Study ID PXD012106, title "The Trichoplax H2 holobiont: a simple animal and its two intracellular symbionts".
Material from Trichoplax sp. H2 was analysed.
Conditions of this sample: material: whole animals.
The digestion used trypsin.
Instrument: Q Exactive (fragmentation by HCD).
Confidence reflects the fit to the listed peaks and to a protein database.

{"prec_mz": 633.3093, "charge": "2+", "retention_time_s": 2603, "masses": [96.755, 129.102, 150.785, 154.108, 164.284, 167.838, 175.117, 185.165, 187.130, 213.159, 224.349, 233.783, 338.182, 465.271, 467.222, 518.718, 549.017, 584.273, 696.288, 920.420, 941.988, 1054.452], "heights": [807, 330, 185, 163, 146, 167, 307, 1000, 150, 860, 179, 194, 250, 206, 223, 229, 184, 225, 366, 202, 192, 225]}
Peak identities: 175.117 y1; 185.165 a2; 213.159 b2; 338.182 y2; 467.222 y3; 518.718 y8-NH3²⁺; 696.288 y5
What it could be: {"VLNDKNDEYR": "99%"}
Calculated mass: 1264.6048 Da | Error: -0.6 ppm | Order taken from the database: V1-L2, N3-K5, N6-D7